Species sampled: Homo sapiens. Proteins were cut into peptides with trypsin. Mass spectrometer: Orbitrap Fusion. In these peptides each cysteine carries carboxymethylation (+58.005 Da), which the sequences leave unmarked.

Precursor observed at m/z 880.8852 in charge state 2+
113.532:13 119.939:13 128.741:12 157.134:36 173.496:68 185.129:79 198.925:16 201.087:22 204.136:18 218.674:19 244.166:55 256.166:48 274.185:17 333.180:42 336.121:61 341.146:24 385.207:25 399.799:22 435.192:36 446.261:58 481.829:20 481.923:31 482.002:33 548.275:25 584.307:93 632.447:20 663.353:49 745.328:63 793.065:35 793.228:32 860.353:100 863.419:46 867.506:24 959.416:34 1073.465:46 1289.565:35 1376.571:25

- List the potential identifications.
  IAAESSENVDCPENPK (very strong, 99%)

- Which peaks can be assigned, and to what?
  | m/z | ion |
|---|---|
| 157.134 | a2 |
| 185.129 | b2 |
| 201.087 | internal AE |
| 244.166 | y2 |
| 256.166 | b3 |
| 341.146 | internal PEN |
| 385.207 | b4 |
| 584.307 | y5 |
| 745.328 | y6 |
| 860.353 | y7 |
| 959.416 | y8 |
| 1073.465 | y9 |
| 1376.571 | y12 |

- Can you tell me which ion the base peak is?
  The peak at m/z 860.353 comes from y7, that is, the last 7 residues (DCPENPK), charge 1+.

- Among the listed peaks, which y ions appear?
  y2, y5, y6, y7, y8, y9 and y12.

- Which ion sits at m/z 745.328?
  The peak at m/z 745.328 is y6: the last 6 residues (CPENPK), charge 1+.

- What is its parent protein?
  Leucine-rich repeat flightless-interacting protein 1 (LRRFIP1, Q32MZ4), residues 634 to 649.